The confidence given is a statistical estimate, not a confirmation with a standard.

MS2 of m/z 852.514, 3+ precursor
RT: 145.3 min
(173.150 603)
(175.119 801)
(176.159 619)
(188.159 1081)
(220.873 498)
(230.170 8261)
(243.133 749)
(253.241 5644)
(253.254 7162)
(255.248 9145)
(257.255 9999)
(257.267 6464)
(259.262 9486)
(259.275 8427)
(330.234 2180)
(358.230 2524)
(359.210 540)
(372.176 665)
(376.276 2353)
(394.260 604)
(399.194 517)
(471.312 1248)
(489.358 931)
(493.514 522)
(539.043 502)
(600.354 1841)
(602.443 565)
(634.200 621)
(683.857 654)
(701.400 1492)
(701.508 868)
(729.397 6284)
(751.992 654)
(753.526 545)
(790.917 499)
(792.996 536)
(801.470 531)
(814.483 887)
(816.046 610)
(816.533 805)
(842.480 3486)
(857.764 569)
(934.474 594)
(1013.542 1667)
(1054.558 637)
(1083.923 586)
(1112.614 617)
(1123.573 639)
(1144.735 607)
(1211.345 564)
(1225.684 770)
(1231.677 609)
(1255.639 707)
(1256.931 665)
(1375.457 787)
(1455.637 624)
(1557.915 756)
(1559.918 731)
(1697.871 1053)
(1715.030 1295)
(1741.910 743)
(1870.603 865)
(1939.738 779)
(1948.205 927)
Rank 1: [TMT6plex]-QLEEIPDSLQK[TMT6plex]DVILK[TMT6plex] (prob. 99%)
Formula: C107[13C]12H202N23[15N]3O34
Matched intensity: 30%
Protein: Vitellogenin (MGAL_10B083961, A0A8B6F3S5)
Residues: 1416-1431
Ion assignments:
tag ion	230.170
a(1)	330.234
b(1)	358.230
LEE internal	372.176
y(1)	376.276
b(2)	471.312
y(2)	489.358
b(3)	600.354
y(3)	602.443
a(4)	701.400
y(4)	701.508
b(4)	729.397
a(5)	814.483
y(5)	816.533
b(5)	842.480
b(7)	1054.558
b(8)-18	1123.573

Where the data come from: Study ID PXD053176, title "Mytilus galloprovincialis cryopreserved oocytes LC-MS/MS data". This one is from Mytilus galloprovincialis. Conditions of this sample: material: oocytes; multiplexed conditions: seawater control, DMSO 1.5 M, ethylene glycol 1.5 M, each cryoprotectant with flash freezing or monitored slow freezing; fraction: 4. Cleaved with trypsin. Measured on LTQ Orbitrap Elite.